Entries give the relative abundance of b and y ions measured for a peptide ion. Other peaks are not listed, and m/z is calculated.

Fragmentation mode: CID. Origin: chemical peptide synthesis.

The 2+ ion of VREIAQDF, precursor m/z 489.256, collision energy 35
166.0863 (0.31)(y1) 256.1768 (0.06)(b2) 281.1132 (0.66)(y2) 285.1739 (0.01)(b5++) 349.2032 (0.05)(b6++) 385.2194 (0.05)(b3)
406.7167 (0.95)(b7++) 409.1718 (0.18)(y3) 439.7220 (0.01)(y7++) 480.2089 (0.52)(y4) 498.3035 (0.43)(b4) 569.3406 (0.40)(b5)
593.2930 (0.02)(y5) 697.3992 (1.00)(b6) 722.3356 (0.05)(y6) 812.4261 (0.68)(b7) 878.4366 (0.01)(y7)

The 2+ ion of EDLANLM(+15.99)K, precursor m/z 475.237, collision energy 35
147.1128 (0.15)(y1) 245.0768 (0.06)(b2) 261.1412 (0.01)(y4++) 294.1482 (0.21)(y2) 296.6598 (0.01)(y5++) 353.2018 (0.20)(y6++)
358.1609 (0.06)(b3) 407.2323 (0.38)(y3) 429.1980 (0.04)(b4) 521.2752 (1.00)(y4) 543.2409 (0.01)(b5) 592.3123 (0.45)(y5)
656.3250 (0.01)(b6) 705.3964 (0.15)(y6) 803.3604 (0.03)(b7) 820.4233 (0.01)(y7)

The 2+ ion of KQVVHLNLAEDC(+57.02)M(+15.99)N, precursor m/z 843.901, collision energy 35
257.1608 (0.01)(b2) 280.0962 (0.12)(y2) 356.2292 (0.10)(b3) 410.2454 (0.02)(b7++) 440.1268 (0.33)(y3) 455.2976 (0.28)(b4)
502.3060 (0.01)(b9++) 555.1537 (0.25)(y4) 566.8273 (0.02)(b10++) 592.3566 (0.30)(b5) 624.3408 (0.07)(b11++) 666.2896 (0.13)(y11++)
684.1964 (0.15)(y5) 704.3561 (0.17)(b12++) 705.4406 (0.51)(b6) 755.2335 (0.49)(y6) 777.8738 (1.00)(b13++) 779.8531 (0.21)(y13++)
819.4835 (0.27)(b7)

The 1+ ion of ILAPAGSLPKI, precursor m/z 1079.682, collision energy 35
357.2496 (0.13)(y3) 395.2653 (0.01)(b4) 466.3024 (0.03)(b5) 470.3337 (0.10)(y4) 523.3239 (0.05)(b6) 557.3657 (0.05)(y5)
610.3559 (0.25)(b7) 614.3872 (0.14)(y6) 685.4243 (0.03)(y7) 723.4399 (0.48)(b8) 782.4771 (1.00)(y8) 820.4927 (0.02)(b9)
853.5142 (0.40)(y9) 948.5877 (0.09)(b10) 966.5983 (0.18)(y10)

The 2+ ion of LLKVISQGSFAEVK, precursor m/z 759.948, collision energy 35
227.1754 (0.01)(b2) 246.1812 (0.07)(y2) 355.2704 (0.10)(b3) 369.1951 (0.04)(y7++) 375.2238 (0.03)(y3) 391.7604 (0.01)(b7++)
420.2711 (0.01)(b8++) 433.2243 (0.01)(y8++) 446.2609 (0.05)(y4) 454.3388 (0.50)(b4) 533.2824 (0.01)(y10++) 537.3213 (0.01)(b10++)
567.4229 (0.31)(b5) 572.8398 (0.01)(b11++) 593.3293 (0.07)(y5) 637.3611 (0.09)(b12++) 646.8641 (0.80)(y12++) 654.4549 (0.12)(b6)
680.3614 (0.08)(y6) 686.8954 (0.02)(b13++) 703.4061 (0.13)(y13++) 737.3828 (0.44)(y7) 782.5134 (0.11)(b7) 839.5349 (0.03)(b8)
865.4414 (0.18)(y8) 926.5670 (0.04)(b9) 952.4734 (0.93)(y9) 1065.5575 (1.00)(y10) 1073.6354 (0.04)(b10) 1144.6725 (0.06)(b11)
1164.6259 (0.57)(y11) 1273.7151 (0.19)(b12) 1292.7208 (0.06)(y12) 1372.7834 (0.09)(b13) 1405.8049 (0.01)(y13)

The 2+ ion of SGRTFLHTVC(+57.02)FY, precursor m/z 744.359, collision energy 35
301.1619 (0.03)(b3) 329.1496 (0.07)(y2) 400.2141 (0.06)(b7++) 402.2096 (0.04)(b4) 413.6812 (0.01)(y6++) 450.7379 (0.17)(b8++)
470.2233 (0.01)(y7++) 489.1802 (0.39)(y3) 500.2722 (0.23)(b9++) 549.2780 (0.14)(b5) 580.2875 (0.78)(b10++) 588.2487 (0.07)(y4)
594.2813 (0.09)(y9++) 653.8217 (0.94)(b11++) 662.3621 (0.59)(b6) 672.3319 (0.04)(y10++) 689.2963 (0.12)(y5) 799.4210 (0.58)(b7)
826.3552 (0.33)(y6) 900.4686 (0.25)(b8) 939.4393 (0.09)(y7) 999.5370 (1.00)(b9) 1086.5077 (0.03)(y8) 1159.5677 (0.06)(b10)
1187.5554 (0.03)(y9) 1306.6361 (0.01)(b11) 1343.6565 (0.01)(y10)

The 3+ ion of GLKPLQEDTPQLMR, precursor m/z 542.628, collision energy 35
171.1128 (0.07)(b2) 175.1190 (0.09)(y1) 210.1254 (0.01)(y3++) 255.1759 (0.02)(b5++) 274.1547 (0.03)(y4++) 299.2078 (0.11)(b3)
306.1594 (0.14)(y2) 319.2052 (0.13)(b6++) 322.6811 (0.86)(y5++) 373.2049 (0.18)(y6++) 383.7265 (0.15)(b7++) 396.2605 (0.08)(b4)
419.2435 (0.17)(y3) 441.2400 (0.13)(b8++) 491.7638 (0.68)(b9++) 495.2397 (0.08)(y8++) 509.3446 (0.24)(b5) 547.3021 (0.07)(y4)
559.2690 (0.06)(y9++) 604.3195 (0.03)(b11++) 615.8110 (0.01)(y10++) 637.4032 (0.18)(b6) 644.3549 (1.00)(y5) 660.8615 (0.10)(b12++)
664.3373 (0.43)(y11++) 726.3818 (0.18)(b13++) 728.3848 (0.44)(y12++) 745.4025 (0.15)(y6) 766.4457 (0.10)(b7) 860.4294 (0.10)(y7)
881.4727 (0.09)(b8) 982.5204 (0.28)(b9) 989.4720 (0.09)(y8) 1079.5731 (0.01)(b10) 1117.5306 (0.01)(y9) 1207.6317 (0.01)(b11)

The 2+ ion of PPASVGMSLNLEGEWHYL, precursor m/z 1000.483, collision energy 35
295.1652 (0.01)(y2) 353.1819 (0.02)(b4) 432.2242 (0.09)(y3) 452.2504 (0.03)(b5) 509.2718 (0.03)(b6) 618.3035 (0.11)(y4)
637.3142 (0.01)(y10++) 640.3123 (0.08)(b7) 680.8303 (0.01)(y11++) 727.3444 (0.03)(b8) 746.3505 (0.01)(y12++) 747.3461 (0.02)(y5)
774.8612 (0.03)(y13++) 804.3675 (0.24)(y6) 824.3954 (0.02)(y14++) 840.4284 (0.10)(b9) 853.4037 (1.00)(b16++) 867.9114 (0.02)(y15++)
903.4300 (0.03)(y16++) 933.4101 (0.09)(y7) 934.9354 (0.91)(b17++) 951.9564 (0.12)(y17++) 954.4713 (0.08)(b10) 1046.4941 (0.05)(y8)
1067.5554 (0.06)(b11) 1160.5371 (0.09)(y9) 1196.5980 (0.18)(b12) 1253.6195 (0.02)(b13) 1273.6212 (0.05)(y10) 1360.6532 (0.09)(y11)
1382.6620 (0.28)(b14) 1491.6937 (0.02)(y12) 1548.7151 (0.11)(y13) 1568.7413 (0.21)(b15) 1647.7836 (0.02)(y14) 1705.8003 (0.01)(b16)
1734.8156 (0.02)(y15) 1805.8527 (0.01)(y16) 1902.9055 (0.01)(y17)

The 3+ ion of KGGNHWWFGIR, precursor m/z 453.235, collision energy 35
144.6051 (0.01)(y2++) 173.1159 (0.01)(y3++) 175.1190 (0.03)(y1) 179.0977 (0.01)(b4++) 186.1237 (0.01)(b2) 243.1452 (0.01)(b3)
246.6501 (0.01)(y4++) 247.6271 (0.02)(b5++) 288.2030 (0.01)(y2) 339.6897 (0.03)(y5++) 340.6668 (0.18)(b6++) 345.2245 (0.17)(y3)
357.1881 (0.01)(b4) 432.7294 (0.31)(y6++) 433.7065 (0.23)(b7++) 492.2929 (0.51)(y4) 494.2470 (0.37)(b5) 501.2589 (0.03)(y7++)
507.2407 (0.05)(b8++) 535.7514 (0.01)(b9++) 558.2803 (0.02)(y8++) 586.7911 (0.04)(y9++) 592.2934 (0.03)(b10++) 615.3018 (1.00)(y10++)
678.3722 (0.51)(y5) 680.3263 (0.09)(b6) 864.4515 (0.06)(y6) 866.4056 (0.01)(b7) 1001.5104 (0.01)(y7) 1013.4741 (0.01)(b8)
1070.4955 (0.01)(b9) 1183.5796 (0.01)(b10)

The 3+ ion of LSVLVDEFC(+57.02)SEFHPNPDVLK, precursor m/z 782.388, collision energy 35
260.1969 (0.01)(y2) 286.1761 (0.01)(y5++) 300.1918 (0.04)(b3) 343.1976 (0.01)(y6++) 359.2653 (0.01)(y3) 391.7240 (0.01)(y7++)
413.2758 (0.05)(b4) 460.2534 (0.01)(y8++) 474.2922 (0.01)(y4) 512.3442 (0.04)(b5) 533.7877 (0.02)(y9++) 571.3450 (0.02)(y5)
598.3090 (0.02)(y10++) 627.3712 (0.02)(b6) 641.8250 (0.04)(y11++) 685.3879 (0.01)(y6) 721.8403 (0.11)(y12++) 756.4138 (0.02)(b7)
795.3745 (0.15)(y13++) 830.8875 (0.01)(b14++) 859.8958 (0.15)(y14++) 903.4822 (0.01)(b8) 917.4092 (1.00)(y15++) 919.4996 (0.02)(y8)
936.4352 (0.01)(b16++) 966.9435 (0.85)(y16++) 993.9487 (0.01)(b17++) 1023.4855 (0.51)(y17++) 1043.4829 (0.01)(b18++) 1063.5128 (0.01)(b9)
1066.5680 (0.01)(y9) 1073.0197 (0.18)(y18++) 1100.0250 (0.01)(b19++) 1116.5358 (0.05)(y19++) 1150.5449 (0.01)(b10) 1195.6106 (0.01)(y10)
1279.5875 (0.01)(b11) 1282.6426 (0.01)(y11) 1426.6559 (0.01)(b12) 1442.6732 (0.01)(y12) 1563.7148 (0.01)(b13) 1589.7417 (0.01)(y13)

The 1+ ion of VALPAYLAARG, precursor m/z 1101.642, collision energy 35
374.2146 (0.07)(y4) 381.2496 (0.01)(b4) 452.2867 (0.03)(b5) 487.2987 (0.08)(y5) 615.3501 (0.51)(b6) 650.3621 (0.08)(y6)
721.3992 (0.04)(y7) 728.4341 (0.17)(b7) 799.4713 (0.14)(b8) 818.4519 (0.30)(y8) 870.5084 (0.12)(b9) 931.5359 (0.09)(y9)
1002.5731 (0.02)(y10) 1026.6095 (1.00)(b10)

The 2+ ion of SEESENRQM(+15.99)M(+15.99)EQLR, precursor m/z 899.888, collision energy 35
288.2030 (0.01)(y2) 346.1245 (0.02)(b3) 416.2616 (0.38)(y3) 484.2204 (0.02)(y7++) 545.3042 (0.09)(y4) 562.1991 (0.06)(b5)
562.2710 (0.06)(y8++) 619.2924 (0.69)(y9++) 627.7399 (0.01)(b10++) 676.2421 (0.02)(b6) 692.2612 (0.12)(b11++) 692.3396 (0.12)(y5)
727.3298 (1.00)(y11++) 756.2905 (0.04)(b12++) 791.8511 (0.77)(y12++) 832.3431 (0.35)(b7) 839.3750 (0.27)(y6) 856.3723 (0.18)(y13++)
960.4017 (0.07)(b8) 967.4336 (0.14)(y7) 1107.4371 (0.01)(b9) 1254.4725 (0.01)(b10) 1366.6202 (0.02)(y10) 1383.5151 (0.23)(b11)
1511.5737 (0.02)(b12) 1624.6577 (0.12)(b13)

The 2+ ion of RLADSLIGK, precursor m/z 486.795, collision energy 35
147.1128 (0.06)(y1) 204.1343 (0.49)(y2) 228.6319 (0.02)(b4++) 259.1708 (0.01)(y5++) 270.1924 (0.01)(b2) 272.1479 (0.01)(b5++)
316.6843 (0.01)(y6++) 317.2183 (0.22)(y3) 328.6899 (0.02)(b6++) 341.2296 (0.04)(b3) 352.2029 (0.01)(y7++) 385.2320 (0.02)(b7++)
408.7449 (0.05)(y8++) 413.7427 (0.03)(b8++) 430.3024 (0.04)(y4) 456.2565 (0.82)(b4) 517.3344 (0.64)(y5) 543.2885 (0.11)(b5)
632.3614 (0.03)(y6) 656.3726 (0.68)(b6) 703.3985 (0.03)(y7) 769.4567 (1.00)(b7) 816.4825 (0.05)(y8) 826.4781 (0.37)(b8)